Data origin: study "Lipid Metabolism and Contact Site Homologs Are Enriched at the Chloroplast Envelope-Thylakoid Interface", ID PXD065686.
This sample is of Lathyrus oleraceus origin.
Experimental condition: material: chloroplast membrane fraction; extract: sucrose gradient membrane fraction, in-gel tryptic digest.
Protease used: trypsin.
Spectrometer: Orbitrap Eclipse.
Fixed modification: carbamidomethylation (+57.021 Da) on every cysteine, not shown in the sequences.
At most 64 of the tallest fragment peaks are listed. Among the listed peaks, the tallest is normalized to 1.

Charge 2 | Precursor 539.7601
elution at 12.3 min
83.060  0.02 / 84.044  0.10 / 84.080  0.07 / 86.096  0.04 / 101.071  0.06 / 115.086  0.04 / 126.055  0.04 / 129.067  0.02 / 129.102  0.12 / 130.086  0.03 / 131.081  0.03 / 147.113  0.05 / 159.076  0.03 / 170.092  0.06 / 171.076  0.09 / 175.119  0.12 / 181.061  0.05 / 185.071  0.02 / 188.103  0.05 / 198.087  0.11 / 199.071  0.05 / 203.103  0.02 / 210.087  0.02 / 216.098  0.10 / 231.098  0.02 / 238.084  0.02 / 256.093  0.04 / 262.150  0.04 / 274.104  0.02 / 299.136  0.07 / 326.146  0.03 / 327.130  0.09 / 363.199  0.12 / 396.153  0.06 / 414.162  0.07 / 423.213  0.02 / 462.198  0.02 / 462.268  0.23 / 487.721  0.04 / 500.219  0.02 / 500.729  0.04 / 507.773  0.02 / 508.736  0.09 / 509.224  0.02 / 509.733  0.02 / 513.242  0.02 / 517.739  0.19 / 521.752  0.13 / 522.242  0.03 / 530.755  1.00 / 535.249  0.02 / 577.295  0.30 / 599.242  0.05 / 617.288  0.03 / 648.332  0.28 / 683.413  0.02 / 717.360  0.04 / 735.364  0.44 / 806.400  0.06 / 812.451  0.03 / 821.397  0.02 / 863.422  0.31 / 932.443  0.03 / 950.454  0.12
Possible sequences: {"QSGASADVTSR": 0.99}
Mods: none
Error: +0.5 ppm
Explained intensity: 71%
Source protein: Transmembrane protein (KIW84_034580, A0A9D5B4J9)
Taxon: Pisum sativum
Order not fixed by the main ion series: none
Interpreted peaks:
ion	m/z
prec-H2O++	530.76
y7	735.36
y9	863.42
y5	577.30
y6	648.33
y4	462.27
y10	950.45
y1	175.12
y3	363.20
b2-H2O	198.09
immonium Q-NH3	84.04
b2	216.10
b4-NH3	327.13
b5-NH3	414.16
a1	101.07
y8	806.40
b2-NH3	199.07
a2	188.10
b7-H2O	599.24
y2	262.15
b3-NH3	256.09
y7-H2O	717.36
b4-H2O	326.15
AS internal	159.08
AS-CO internal	131.08
y10-H2O	932.44
SAD internal	274.10
y9-H2O++	423.21
GA internal	129.07